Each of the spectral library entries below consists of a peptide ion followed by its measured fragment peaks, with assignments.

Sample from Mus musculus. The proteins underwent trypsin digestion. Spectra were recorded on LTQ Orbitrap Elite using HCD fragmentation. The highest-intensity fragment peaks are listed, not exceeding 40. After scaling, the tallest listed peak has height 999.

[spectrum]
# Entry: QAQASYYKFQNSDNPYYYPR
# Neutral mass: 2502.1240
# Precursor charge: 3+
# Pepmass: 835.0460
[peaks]
129.10 999;
178.05 877;
858.41 788 (y(6));
210.02 764;
311.13 730 (b(3)-NH3);
159.09 502;
1079.57 436;
435.23 407 (y(3));
187.14 398;
272.17 389 (y(2));
972.45 370 (y(7));
737.39 361;
212.04 340;
203.02 339;
822.47 338;
200.10 337 (b(2));
176.02 336;
1032.51 331;
598.30 312 (y(4));
136.08 291 (imm Y);
893.51 283;
160.04 266;
172.11 261 (a(2));
155.08 258;
182.09 250 (b(2)-H2O);
120.08 245 (imm F);
260.04 244;
202.08 243;
666.01 241;
1288.55 225 (y(10));
761.36 223 (y(5));
1563.68 212 (y(12));
934.46 204;
998.52 199;
294.18 195;
328.16 192 (b(3));
382.17 187 (b(4)-NH3);
183.08 184 (b(2)-NH3);
516.76 184;
721.43 183
Probability correct: 0.99

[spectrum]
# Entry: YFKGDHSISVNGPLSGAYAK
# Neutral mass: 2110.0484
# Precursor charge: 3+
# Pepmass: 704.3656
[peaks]
136.08 999 (imm Y);
129.10 694 (y(1)-H2O);
283.15 609 (a(2));
178.06 441;
596.31 435 (y(6));
272.18 410;
863.47 379 (y(9));
210.03 370;
977.52 355 (y(10));
212.04 334;
806.45 305 (y(8));
120.08 295 (imm F);
707.89 288;
509.27 274;
418.20 270 (b(7)²⁺);
133.09 265;
176.02 260;
466.24 251;
865.51 226;
862.54 207;
194.03 206;
518.25 194 (b(9)²⁺);
742.40 183 (y(15)-NH3²⁺);
403.73 182 (y(8)²⁺);
409.19 172 (b(7)-H2O²⁺);
147.11 172 (y(1));
381.22 170 (y(3));
861.54 152;
311.14 147 (b(2));
219.15 147;
218.15 144 (y(2));
1163.62 142 (y(12));
510.32 134;
509.75 134;
579.33 131;
460.74 130;
135.00 121;
155.07 120;
175.12 116;
160.04 115
Probability correct: 0.90

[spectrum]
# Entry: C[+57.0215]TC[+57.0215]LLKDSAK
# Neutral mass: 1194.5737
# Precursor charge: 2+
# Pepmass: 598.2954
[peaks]
178.05 999;
386.23 691;
129.10 363 (y(1)-H2O);
131.07 331;
343.22 320;
934.50 303 (y(8));
149.08 286;
234.09 276 (a(2));
147.11 261 (y(1));
661.39 259 (y(6));
133.04 250 (a(1));
548.30 240 (y(5));
305.18 223 (y(3));
210.03 210;
262.09 209 (b(2));
420.21 197 (y(4));
405.24 188;
422.12 185 (b(3));
774.47 179 (y(7));
353.07 175;
130.09 174 (y(1)-NH3);
171.08 169;
129.06 168;
175.10 155;
189.07 150;
223.12 138;
404.74 136;
160.04 134;
404.11 133 (b(3)-H2O);
122.08 133;
315.17 122;
518.28 119 (y(9)²⁺);
589.79 118 (precursor-NH3²⁺);
212.04 108;
191.02 102;
205.11 96;
329.18 94;
467.76 93 (y(8)²⁺);
535.20 89 (b(4));
236.04 86
Probability correct: 0.99